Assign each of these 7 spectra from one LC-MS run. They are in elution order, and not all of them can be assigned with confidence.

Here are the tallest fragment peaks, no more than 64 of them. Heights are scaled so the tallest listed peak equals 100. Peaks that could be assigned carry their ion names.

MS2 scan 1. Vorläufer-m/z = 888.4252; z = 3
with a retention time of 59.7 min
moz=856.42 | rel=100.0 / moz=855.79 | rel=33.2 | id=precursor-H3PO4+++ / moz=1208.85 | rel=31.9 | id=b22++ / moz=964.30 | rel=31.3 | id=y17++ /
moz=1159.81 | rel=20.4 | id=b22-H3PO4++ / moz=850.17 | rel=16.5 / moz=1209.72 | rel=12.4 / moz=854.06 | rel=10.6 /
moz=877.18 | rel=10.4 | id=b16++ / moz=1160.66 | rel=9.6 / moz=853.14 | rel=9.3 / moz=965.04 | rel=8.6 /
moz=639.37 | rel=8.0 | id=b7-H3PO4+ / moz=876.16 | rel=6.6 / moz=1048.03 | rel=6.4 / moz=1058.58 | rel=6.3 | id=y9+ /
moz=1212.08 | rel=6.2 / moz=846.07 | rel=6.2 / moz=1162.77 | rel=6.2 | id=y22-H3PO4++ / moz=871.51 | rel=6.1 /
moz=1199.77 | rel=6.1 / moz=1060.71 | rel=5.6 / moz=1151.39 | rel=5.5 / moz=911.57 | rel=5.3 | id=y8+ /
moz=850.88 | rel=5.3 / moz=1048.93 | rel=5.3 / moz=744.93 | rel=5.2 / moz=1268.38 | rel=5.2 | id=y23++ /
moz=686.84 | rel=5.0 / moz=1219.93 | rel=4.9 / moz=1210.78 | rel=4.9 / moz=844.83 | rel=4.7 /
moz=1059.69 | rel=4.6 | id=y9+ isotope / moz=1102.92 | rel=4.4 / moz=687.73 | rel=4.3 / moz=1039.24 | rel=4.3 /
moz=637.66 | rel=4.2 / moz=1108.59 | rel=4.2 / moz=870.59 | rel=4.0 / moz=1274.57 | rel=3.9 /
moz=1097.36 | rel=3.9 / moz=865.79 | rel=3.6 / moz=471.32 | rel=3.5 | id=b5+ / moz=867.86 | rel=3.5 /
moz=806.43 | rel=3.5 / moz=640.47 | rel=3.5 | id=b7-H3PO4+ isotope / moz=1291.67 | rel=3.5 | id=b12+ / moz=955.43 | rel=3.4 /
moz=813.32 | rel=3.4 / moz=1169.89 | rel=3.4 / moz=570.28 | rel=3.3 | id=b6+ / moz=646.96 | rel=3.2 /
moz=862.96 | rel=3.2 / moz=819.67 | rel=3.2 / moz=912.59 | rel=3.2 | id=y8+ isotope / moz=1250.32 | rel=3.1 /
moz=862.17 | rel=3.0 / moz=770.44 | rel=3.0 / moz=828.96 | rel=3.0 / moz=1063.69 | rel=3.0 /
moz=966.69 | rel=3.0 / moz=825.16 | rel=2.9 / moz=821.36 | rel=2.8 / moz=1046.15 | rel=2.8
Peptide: KLGGDVS(+79.97)PTQIDVSQFGSFKEDTK [95%]
Bond coverage: 8 of 23; Protein match: Microtubule-associated protein 1B (Map1b, P14873); Protein positions: 1491-1514; Organism: Mus musculus; Measured neutral mass: 2662.254 Da

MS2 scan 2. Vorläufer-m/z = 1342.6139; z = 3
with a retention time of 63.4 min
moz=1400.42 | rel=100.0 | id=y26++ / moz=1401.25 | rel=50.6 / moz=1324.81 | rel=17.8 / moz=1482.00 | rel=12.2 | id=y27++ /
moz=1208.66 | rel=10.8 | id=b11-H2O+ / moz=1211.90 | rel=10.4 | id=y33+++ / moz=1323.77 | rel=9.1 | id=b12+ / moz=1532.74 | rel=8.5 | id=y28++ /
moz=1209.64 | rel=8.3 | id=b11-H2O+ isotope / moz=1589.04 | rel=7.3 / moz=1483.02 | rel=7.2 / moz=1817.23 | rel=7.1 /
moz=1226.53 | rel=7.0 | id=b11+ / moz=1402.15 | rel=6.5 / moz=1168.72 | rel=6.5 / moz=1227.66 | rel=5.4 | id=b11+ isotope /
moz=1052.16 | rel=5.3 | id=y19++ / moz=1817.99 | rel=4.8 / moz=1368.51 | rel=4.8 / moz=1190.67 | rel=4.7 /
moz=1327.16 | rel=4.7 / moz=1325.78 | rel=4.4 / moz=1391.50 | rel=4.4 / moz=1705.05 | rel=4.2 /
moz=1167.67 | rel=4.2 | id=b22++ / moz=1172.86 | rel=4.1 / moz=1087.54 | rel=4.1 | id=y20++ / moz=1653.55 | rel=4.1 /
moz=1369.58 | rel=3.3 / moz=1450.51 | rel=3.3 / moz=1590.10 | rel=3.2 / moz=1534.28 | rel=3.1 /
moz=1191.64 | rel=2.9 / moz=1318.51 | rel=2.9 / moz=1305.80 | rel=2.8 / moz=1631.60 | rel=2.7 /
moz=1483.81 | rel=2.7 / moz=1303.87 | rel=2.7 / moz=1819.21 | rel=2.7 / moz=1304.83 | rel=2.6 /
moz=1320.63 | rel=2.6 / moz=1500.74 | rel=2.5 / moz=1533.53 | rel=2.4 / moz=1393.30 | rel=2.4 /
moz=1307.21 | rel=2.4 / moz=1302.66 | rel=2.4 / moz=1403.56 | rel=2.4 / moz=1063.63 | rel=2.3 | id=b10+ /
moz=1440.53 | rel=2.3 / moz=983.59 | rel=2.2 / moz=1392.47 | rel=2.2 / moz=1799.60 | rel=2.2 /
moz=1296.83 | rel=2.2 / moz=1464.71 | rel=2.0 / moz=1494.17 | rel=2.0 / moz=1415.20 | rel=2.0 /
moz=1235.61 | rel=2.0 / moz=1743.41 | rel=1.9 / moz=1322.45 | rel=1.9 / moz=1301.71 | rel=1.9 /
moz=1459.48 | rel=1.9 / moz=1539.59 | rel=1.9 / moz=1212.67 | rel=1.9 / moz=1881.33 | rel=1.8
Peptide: TYGAPETELTYPPN(+0.98)M(+15.99)VAAPLAEEEHVSSATSITEC(+57.02)DK [75%]
Measured neutral mass: 4024.820 Da

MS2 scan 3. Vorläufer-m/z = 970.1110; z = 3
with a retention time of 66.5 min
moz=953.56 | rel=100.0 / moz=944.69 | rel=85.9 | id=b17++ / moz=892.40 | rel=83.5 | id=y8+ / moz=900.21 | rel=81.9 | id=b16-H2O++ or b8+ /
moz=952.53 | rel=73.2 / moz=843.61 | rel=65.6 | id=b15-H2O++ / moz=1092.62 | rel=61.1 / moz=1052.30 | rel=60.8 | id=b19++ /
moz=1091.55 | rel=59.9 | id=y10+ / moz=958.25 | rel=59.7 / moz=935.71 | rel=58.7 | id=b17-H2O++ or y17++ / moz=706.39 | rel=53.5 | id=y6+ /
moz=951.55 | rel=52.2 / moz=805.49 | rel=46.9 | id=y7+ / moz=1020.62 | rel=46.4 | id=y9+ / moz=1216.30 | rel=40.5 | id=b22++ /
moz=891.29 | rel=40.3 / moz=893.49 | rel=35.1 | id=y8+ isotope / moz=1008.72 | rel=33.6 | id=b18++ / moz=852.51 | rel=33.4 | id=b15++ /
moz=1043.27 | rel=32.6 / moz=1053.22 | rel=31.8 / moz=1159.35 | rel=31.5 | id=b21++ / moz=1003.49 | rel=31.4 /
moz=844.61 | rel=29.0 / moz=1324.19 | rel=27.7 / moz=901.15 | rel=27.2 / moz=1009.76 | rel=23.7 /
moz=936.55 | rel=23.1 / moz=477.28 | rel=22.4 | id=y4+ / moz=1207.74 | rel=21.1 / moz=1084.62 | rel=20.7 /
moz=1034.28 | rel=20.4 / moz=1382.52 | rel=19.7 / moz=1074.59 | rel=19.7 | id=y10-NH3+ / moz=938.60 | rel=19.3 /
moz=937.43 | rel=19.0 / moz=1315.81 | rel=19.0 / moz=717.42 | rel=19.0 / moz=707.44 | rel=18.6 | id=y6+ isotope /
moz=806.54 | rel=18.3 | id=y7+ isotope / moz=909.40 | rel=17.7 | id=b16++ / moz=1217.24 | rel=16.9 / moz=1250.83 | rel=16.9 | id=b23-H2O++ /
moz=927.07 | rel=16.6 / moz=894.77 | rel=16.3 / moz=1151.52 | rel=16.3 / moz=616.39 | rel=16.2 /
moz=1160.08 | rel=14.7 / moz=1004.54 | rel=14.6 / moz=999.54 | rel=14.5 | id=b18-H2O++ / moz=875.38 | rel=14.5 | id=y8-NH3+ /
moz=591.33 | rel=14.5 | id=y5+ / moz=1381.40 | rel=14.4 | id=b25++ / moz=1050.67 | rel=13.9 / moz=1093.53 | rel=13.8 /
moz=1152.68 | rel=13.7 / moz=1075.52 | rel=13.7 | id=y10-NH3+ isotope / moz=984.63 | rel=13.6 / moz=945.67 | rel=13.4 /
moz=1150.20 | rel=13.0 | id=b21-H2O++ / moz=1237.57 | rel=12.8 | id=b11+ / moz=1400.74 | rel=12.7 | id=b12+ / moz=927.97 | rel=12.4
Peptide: SLASFC(+57.02)FSHISYSESIAQSVDNSQDK isolated at M+1 [99%]
Bond coverage: 11 of 25; Protein match: Dual E2 ubiquitin-conjugating enzyme/E3 ubiquitin-protein ligase BIRC6 (Birc6, O88738); Protein positions: 3661-3686; Organism: Mus musculus; Measured neutral mass: 2907.311 Da (M+1 peak)

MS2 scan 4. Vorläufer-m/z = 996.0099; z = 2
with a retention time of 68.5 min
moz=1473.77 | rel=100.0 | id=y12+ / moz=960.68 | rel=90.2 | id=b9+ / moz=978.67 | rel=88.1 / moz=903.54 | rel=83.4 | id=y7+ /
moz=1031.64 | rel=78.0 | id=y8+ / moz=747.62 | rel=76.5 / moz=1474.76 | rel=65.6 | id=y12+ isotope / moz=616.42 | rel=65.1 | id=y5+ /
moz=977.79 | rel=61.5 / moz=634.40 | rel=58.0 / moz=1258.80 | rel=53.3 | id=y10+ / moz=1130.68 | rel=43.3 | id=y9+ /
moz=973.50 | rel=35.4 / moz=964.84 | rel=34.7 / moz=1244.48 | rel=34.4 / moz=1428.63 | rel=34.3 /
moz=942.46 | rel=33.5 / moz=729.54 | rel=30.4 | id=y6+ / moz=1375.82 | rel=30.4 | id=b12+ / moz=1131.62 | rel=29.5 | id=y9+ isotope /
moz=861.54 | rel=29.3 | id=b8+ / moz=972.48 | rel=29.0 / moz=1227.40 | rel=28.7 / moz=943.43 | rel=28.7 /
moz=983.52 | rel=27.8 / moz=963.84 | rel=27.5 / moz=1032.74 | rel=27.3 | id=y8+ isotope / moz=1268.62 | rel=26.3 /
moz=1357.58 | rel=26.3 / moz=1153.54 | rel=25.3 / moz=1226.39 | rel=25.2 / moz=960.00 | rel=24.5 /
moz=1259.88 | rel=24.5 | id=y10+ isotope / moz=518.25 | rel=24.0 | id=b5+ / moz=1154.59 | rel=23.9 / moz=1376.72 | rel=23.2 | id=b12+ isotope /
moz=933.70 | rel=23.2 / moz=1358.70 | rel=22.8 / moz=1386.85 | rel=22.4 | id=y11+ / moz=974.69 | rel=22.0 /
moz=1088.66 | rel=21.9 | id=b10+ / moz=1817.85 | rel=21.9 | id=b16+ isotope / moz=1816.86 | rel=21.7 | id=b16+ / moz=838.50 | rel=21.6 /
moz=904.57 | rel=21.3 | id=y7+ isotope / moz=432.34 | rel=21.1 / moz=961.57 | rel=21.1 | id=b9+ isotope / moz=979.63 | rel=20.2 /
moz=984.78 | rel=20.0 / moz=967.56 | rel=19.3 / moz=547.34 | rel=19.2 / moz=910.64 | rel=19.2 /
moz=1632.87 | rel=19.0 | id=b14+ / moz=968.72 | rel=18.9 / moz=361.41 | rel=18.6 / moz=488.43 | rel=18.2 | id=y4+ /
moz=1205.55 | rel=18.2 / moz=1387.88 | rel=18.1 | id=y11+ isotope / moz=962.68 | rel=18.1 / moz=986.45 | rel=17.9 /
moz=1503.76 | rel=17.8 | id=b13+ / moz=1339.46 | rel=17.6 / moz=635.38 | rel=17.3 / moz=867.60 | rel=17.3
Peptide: M(+15.99)LSAVSQQVQC(+71.04)IQEALR [90%]
Bond coverage: 11 of 16; Protein match: Cytoplasmic dynein 1 heavy chain 1 (Dync1h1, Q9JHU4); Protein positions: 1965-1981; Organism: Mus musculus; Measured neutral mass: 1990.005 Da

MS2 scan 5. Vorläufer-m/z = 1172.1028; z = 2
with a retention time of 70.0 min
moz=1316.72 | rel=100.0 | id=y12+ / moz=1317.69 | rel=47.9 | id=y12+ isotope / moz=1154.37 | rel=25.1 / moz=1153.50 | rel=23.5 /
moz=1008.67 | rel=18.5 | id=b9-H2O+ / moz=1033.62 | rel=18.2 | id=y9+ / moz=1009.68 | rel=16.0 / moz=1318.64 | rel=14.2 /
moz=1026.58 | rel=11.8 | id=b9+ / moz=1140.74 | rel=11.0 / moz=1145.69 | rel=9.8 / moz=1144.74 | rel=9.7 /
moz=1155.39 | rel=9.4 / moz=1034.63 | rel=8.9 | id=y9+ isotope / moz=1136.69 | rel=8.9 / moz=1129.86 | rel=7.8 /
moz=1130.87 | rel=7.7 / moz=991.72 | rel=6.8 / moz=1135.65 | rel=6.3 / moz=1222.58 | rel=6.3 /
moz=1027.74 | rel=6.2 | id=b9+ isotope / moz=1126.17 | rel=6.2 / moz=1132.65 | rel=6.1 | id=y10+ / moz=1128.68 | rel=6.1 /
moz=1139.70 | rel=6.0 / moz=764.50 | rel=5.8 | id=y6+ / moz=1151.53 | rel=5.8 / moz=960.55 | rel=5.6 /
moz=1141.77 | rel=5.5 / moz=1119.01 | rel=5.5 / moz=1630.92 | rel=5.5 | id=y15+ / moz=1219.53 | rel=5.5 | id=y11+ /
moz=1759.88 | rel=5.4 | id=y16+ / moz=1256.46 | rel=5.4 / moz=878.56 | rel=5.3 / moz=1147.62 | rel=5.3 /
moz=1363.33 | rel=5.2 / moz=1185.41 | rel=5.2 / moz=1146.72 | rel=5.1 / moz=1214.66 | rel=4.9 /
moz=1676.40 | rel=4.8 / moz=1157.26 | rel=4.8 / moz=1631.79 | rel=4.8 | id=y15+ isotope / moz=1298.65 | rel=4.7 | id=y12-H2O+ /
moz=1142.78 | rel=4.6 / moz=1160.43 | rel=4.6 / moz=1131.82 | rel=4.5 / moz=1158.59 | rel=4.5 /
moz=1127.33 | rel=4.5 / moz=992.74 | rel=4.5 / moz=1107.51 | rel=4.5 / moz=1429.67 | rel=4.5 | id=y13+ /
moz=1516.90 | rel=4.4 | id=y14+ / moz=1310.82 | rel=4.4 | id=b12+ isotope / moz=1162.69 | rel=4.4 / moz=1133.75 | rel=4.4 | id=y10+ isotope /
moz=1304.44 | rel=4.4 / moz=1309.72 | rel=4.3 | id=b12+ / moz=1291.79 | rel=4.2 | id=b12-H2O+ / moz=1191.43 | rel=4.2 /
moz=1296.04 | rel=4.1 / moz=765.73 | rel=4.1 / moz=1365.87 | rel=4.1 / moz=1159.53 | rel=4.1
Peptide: QLEVIENSIPSVGLVEESEDR isolated at M+1 [90%]
Bond coverage: 9 of 20; Protein match: Nesprin-1 (Syne1, Q6ZWR6); Protein positions: 6707-6727; Organism: Mus musculus; Measured neutral mass: 2342.191 Da (M+1 peak)

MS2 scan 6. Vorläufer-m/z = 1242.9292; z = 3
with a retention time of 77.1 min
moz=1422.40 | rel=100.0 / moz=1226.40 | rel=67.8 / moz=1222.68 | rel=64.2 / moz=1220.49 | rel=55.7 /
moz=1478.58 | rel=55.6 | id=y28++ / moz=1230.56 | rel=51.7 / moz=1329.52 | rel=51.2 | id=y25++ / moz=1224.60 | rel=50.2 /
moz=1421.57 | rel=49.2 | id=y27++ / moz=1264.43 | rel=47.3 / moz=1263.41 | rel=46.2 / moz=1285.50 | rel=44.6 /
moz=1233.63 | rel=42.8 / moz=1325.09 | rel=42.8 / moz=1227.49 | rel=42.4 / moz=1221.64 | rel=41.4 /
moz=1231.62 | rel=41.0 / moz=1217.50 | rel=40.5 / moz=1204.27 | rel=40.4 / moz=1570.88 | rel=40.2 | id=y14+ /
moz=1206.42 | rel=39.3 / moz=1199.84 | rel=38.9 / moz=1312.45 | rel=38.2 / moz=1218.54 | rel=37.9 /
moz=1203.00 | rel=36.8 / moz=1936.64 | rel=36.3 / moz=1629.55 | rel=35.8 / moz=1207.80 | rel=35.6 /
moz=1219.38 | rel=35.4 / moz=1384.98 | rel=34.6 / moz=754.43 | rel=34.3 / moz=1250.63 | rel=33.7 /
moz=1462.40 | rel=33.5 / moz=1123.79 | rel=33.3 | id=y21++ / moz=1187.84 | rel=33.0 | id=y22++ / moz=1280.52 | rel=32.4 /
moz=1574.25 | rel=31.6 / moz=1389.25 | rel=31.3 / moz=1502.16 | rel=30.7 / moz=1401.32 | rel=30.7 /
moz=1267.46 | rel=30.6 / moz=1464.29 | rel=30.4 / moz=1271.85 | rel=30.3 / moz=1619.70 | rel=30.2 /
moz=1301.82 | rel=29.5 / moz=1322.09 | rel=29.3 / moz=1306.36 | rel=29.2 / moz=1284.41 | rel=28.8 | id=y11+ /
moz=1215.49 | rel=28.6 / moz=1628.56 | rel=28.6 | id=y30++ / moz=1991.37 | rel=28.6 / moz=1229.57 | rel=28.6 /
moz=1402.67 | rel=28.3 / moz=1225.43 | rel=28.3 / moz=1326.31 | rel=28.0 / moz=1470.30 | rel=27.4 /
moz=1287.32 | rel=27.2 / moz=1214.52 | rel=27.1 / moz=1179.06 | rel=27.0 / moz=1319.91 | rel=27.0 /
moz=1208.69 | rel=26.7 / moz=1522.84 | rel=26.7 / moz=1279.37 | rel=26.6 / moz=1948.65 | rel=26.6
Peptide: QQDVNWLGQGLIQSAAANTC(+57.02)TQGLEHDLDSVNSR isolated at M+1 [45%]
Measured neutral mass: 3725.766 Da (M+1 peak)

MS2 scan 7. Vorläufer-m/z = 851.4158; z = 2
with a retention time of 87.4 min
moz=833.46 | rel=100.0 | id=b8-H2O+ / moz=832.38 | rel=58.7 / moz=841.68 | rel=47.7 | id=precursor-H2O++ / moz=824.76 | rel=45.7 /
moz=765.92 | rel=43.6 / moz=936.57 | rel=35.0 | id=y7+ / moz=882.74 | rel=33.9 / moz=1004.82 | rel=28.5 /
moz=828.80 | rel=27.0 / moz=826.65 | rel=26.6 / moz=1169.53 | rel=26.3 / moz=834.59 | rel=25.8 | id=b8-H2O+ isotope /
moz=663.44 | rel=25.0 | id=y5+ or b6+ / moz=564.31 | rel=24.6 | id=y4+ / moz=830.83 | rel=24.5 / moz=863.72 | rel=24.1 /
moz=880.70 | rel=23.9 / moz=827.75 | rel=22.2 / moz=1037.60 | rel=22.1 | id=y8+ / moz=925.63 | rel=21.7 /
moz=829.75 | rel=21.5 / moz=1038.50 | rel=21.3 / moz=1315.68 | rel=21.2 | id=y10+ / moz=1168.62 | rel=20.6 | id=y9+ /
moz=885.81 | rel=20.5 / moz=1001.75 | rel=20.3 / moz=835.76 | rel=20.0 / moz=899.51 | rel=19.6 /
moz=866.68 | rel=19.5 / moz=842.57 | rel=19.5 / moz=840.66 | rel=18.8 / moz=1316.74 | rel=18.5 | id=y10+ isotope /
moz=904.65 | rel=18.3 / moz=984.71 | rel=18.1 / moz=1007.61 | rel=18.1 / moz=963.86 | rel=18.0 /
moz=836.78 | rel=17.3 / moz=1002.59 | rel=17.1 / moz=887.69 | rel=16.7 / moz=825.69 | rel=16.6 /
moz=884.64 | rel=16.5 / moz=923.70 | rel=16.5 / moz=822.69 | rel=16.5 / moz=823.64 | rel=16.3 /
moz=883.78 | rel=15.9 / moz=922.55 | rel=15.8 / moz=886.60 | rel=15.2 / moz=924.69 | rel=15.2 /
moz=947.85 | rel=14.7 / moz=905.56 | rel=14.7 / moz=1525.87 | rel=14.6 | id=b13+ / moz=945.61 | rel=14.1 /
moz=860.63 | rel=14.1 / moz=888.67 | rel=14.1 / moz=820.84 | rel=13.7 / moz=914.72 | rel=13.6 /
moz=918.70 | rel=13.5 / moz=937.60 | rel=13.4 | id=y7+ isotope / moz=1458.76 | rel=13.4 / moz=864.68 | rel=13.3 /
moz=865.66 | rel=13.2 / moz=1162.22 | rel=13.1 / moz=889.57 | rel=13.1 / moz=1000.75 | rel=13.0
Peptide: NQAAFMTSWVEFLR isolated at M+2 [50%]; alternatively N(+0.98)QAAFMTSWVEFLR isolated at M+1 [35%]; alternatively NQ(+0.98)AAFMTSWVEFLR isolated at M+1 [10%]
Protein match: Sacsin (Sacs, Q9JLC8); Protein positions: 3576-3589; Organism: Mus musculus; Measured neutral mass: 1700.817 Da (M+2 peak)

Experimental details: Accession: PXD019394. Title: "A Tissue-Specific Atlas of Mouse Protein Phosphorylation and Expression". Source species: Mus musculus. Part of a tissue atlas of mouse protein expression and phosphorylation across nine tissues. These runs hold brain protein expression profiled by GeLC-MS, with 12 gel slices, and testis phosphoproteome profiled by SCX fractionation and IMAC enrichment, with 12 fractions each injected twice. The sample: run type: fraction series; material: brain; extract: whole proteome, in-gel tryptic digest; fraction: 1. Proteolytic enzyme: trypsin. Note that the data were acquired on LTQ Orbitrap with CID fragmentation. Low-resolution MS/MS; allow 0.5 m/z on fragment masses.